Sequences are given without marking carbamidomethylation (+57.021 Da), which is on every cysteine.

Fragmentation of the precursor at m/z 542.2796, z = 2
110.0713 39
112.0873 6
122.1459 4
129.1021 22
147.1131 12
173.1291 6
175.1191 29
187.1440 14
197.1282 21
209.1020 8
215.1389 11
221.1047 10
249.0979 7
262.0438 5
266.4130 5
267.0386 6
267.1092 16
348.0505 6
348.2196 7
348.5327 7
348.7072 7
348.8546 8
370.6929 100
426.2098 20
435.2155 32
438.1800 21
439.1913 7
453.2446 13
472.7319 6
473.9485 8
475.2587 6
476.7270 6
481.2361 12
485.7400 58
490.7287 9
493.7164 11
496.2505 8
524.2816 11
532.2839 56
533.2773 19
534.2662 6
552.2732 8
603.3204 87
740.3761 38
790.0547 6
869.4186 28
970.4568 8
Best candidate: ITEHAGSNVR
Confidence: secure
Not ruled out: none close
Modified residues: none; Calculated mass: 1082.5469 Da; Precursor mass error: -2.0 ppm; Backbone bonds with an ion: 7 of 9; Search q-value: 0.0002; Observed mass: 1082.545 Da
Ion assignments:
m/z 175.1191: y1
m/z 475.2587: y4
m/z 532.2839: y5
m/z 603.3204: y6
m/z 740.3761: y7
m/z 370.6929: y7++
m/z 869.4186: y8
m/z 435.2155: y8++
m/z 970.4568: y9
m/z 485.7400: y9++
m/z 215.1389: b2
m/z 481.2361: b4
m/z 552.2732: b5
m/z 426.2098: y8-H2O++
m/z 476.7270: y9-H2O++
m/z 197.1282: b2-H2O
m/z 534.2662: b5-H2O
m/z 187.1440: a2
m/z 453.2446: a4
m/z 524.2816: a5
m/z 533.2773: precursor-H2O++
m/z 209.1020: internal HA
m/z 249.0979: internal EH-H2O
m/z 267.1092: internal EH
m/z 439.1913: internal TEHA
m/z 110.0713: imm H
m/z 112.0873: imm R-NH3

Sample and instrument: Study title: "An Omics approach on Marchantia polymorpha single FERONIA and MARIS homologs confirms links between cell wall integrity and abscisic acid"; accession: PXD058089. In terms of species, the sample is from Marchantia polymorpha. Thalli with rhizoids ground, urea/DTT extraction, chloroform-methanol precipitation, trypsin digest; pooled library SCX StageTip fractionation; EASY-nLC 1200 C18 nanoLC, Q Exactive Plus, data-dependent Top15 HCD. Conditions of this sample: run type: fraction series; material: thallus with rhizoids; pooled conditions: Tak-1, Tak-2, Mpfer-1, Mpmri-1; extract: strong cation exchange fractionation; fraction: SCX fraction 8. Digestion was done with trypsin. Setup: Q Exactive Plus, HCD.